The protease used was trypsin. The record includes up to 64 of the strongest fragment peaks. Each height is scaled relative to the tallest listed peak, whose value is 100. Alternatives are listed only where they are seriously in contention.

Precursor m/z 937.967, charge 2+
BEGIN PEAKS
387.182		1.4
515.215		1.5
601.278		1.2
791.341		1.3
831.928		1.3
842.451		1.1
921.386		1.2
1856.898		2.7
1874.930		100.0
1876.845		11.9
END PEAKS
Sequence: VDTAVDKLLEANGSDEAK
Match probability: 0.60
Also possible: none of these, probability 0.40
Neutral mass: 1873.919 Da
What each peak is: b4 at 387.182, b6 at 601.278, y8 at 791.341, b8 at 842.451, p at 1874.930